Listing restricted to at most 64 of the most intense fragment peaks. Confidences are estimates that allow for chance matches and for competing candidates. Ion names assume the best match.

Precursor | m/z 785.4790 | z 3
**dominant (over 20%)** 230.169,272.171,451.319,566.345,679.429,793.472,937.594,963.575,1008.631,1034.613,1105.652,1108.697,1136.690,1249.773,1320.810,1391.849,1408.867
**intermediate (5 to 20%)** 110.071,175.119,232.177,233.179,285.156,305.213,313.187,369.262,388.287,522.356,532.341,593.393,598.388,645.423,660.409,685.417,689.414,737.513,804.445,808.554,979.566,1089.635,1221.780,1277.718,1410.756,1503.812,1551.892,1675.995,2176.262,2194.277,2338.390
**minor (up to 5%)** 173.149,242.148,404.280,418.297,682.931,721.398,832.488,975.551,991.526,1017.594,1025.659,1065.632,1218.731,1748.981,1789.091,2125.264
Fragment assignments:
ion	m/z
internal QI	242.148
internal K(ac)N	285.156
cleaved tag	305.213
internal AQI	313.187
b(1)++	369.262
y(1)+	451.319
y(2)+	566.345
y(3)+	679.429
b(1)+	737.513
y(4)+	793.472
b(2)+	808.554
b(3)+	937.594
y(5)+	963.575
b(4)+	1008.631
y(6)-NH3+	1017.594
y(6)+	1034.613
y(7)+	1105.652
a(5)+	1108.697
b(5)+	1136.690
y(8)+	1218.731
a(6)+	1221.780
b(6)+	1249.773
b(7)+	1320.810
b(8)+	1391.849
b(10)+	1675.995
b(11)+	1789.091
Sequences that fit:
1. (tmtpro)-K(tmtpro)AEAQIAAK(ac)NLDK(tmtpro), 90%
Modified residues: a TMTpro tag on the N-terminus, a TMTpro tag on K1, acetylation on K9 and a TMTpro tag on K13
Theoretical neutral mass: 2353.4151 Da
Error: +0.0 ppm
Source protein: Aspartate aminotransferase, mitochondrial (Got2, P05202)
Protein's organism: Mus musculus
Observed mass: 2353.415 Da
Order not shown by the fragments: none

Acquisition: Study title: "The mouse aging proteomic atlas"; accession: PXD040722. Origin (species): Mus musculus. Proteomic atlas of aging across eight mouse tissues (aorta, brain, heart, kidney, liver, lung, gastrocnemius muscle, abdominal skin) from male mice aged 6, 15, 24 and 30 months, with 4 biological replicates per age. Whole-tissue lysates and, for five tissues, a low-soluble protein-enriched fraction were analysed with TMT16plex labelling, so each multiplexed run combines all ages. Recorded for this sample: strain: C57BL/6J; genotype: wild type; mixed in run: ages 6, 15, 24 and 30 months. Proteolytic enzyme: trypsin. Measurements were performed with Orbitrap Fusion Lumos as the instrument.